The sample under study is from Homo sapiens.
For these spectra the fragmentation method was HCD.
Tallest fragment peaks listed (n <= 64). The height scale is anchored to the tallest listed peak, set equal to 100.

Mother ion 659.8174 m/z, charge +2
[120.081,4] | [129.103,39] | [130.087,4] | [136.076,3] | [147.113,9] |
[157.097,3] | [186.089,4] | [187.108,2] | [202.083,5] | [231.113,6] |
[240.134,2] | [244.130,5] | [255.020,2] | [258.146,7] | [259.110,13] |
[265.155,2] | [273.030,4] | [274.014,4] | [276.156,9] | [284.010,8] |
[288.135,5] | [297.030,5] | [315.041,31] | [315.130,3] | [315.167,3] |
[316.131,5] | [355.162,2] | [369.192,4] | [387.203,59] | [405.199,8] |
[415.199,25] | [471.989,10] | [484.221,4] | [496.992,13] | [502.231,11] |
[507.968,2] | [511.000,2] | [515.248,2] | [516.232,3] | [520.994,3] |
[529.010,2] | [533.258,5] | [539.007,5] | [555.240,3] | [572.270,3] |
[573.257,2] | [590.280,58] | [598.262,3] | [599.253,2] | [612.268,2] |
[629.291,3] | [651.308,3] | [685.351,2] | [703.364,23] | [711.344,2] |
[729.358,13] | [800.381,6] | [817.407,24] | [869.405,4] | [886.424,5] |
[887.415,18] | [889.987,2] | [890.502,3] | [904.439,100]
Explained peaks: y1 +K at 147.113, y2 +E at 276.156, y3 +E at 405.199, y4 +Q at 533.258, y5 +G at 590.280, y6 +L at 703.364, y7 +N at 817.407, y8 +S at 904.439, b2 +[-17.0265]-QF at 259.110, b3 +G at 316.131, b4 +V at 415.199, b5 +S at 502.231, b7 +NL at 729.358, y1-H2O at 129.103, y1-NH3 at 130.087, y2-H2O at 258.146, y4-H2O at 515.248, y4-NH3 at 516.232, y5-H2O at 572.270, y5-NH3 at 573.257, y6-H2O at 685.351, y7-NH3 at 800.381, y8-H2O at 886.424, y8-NH3 at 887.415, b5-H2O at 484.221, b6-H2O at 598.262, b6-NH3 at 599.253, b7-H2O at 711.344, a2 at 231.113, a3 at 288.135, a4 at 387.203, p-NH3^2+ at 651.308, GV internal at 157.097, GQ internal at 186.089, VS internal at 187.108, SN internal at 202.083, GVS internal at 244.130, GQE internal at 315.130, SNL internal at 315.167, imm. F at 120.081
Assignment: [-17.0265]-QFGVSNLGQEEK (99%)
Modifications: cyclisation to pyroglutamate on the N-terminus | Molecular formula: C57H87N15O21 | Measured neutral mass: 1317.620 Da | Order not shown by the fragments: Q1-F2